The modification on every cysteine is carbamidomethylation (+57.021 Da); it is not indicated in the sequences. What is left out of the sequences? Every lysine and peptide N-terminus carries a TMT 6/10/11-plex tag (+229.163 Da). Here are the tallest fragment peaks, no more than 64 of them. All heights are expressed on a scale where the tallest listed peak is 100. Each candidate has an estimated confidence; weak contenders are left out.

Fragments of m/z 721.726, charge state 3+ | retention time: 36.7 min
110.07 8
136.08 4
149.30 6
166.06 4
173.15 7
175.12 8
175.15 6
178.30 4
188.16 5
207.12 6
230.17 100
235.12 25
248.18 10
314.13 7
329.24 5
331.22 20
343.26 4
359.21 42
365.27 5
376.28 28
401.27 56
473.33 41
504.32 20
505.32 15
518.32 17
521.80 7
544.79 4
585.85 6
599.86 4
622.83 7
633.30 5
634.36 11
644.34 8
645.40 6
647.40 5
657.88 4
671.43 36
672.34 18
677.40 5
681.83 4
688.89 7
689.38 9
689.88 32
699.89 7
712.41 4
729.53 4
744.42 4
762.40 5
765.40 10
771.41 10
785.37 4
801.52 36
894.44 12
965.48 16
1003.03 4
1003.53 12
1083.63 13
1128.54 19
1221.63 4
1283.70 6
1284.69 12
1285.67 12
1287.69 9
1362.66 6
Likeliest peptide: VKDPHYAEMEEK
Match confidence: confident, 99%
Modified residues: only the fixed ones
Calculated monoisotopic mass: 2162.1650 Da
Explained intensity: 43%
Bond coverage: 10 of 11
Observed mass: 2162.156 Da
Labelled peaks:
376.28,y_1
505.32,y_2
634.36,y_3
765.40,y_4
894.44,y_5
965.48,y_6
1128.54,y_7
633.30,y_8++
1362.66,y_9
681.83,y_9++
329.24,b_1
801.52,b_3
401.27,b_3++
518.32,b_5++
699.89,b_8++
110.07,Imm-H
136.08,Imm-Y
230.17,cleaved tag

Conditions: The study's record names Homo sapiens and Mus musculus. Sample details: method: TMT isobaric labelling, high pH reversed-phase fractionation, nanoLC-MS/MS DDA; fraction: fraction 11. Digestion was done with trypsin. Note that fragmentation was by HCD.